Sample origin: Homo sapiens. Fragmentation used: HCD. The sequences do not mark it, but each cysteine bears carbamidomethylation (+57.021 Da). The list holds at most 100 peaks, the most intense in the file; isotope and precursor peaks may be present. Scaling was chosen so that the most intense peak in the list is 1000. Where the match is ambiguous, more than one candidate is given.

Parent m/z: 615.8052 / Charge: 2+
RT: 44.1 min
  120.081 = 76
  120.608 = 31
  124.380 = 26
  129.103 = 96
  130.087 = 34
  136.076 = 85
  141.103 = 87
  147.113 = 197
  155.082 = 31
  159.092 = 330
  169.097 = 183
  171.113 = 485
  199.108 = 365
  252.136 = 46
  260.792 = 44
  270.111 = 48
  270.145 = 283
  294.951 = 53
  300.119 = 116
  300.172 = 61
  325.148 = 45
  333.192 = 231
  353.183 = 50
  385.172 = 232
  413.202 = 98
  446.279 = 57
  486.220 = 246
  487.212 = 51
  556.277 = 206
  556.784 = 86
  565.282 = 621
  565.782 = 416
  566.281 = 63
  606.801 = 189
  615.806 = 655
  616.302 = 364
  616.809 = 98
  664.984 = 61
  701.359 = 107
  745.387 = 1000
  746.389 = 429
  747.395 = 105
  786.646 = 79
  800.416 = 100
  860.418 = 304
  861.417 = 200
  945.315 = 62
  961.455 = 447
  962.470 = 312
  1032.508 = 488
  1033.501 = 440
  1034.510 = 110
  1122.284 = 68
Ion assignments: 147.113 y1, 333.192 y2, 446.279 y3, 745.387 y6, 860.418 y7, 961.455 y8, 1032.508 y9, 565.282 y10²⁺, 199.108 b2, 270.145 b3, 486.220 b5, 129.103 y1-H2O, 130.087 y1-NH3, 556.277 y10-H2O²⁺, 252.136 b3-H2O, 353.183 b4-H2O, 171.113 a2, 606.801 p-H2O²⁺, 615.806 p²⁺, 141.103 PA-CO internal, 169.097 PA internal, 300.119 DPS internal, 300.172 LW internal, 385.172 PATD internal, 413.202 PSDL internal, 159.092 immonium W, 565.782 y10²⁺+i, 566.281 y10²⁺+2i, 746.389 y6+i, 747.395 y6+2i, 861.417 y7+i
Top hit: TPATDPSDLWK (prob. 99%)
Chemical formula: C55H83N13O19 | Precursor mass error: +2.5 ppm | Matched intensity: 78% | Bond coverage: 8 of 10 | Organism: Homo sapiens | Order not fixed by the main ion series: P6-D8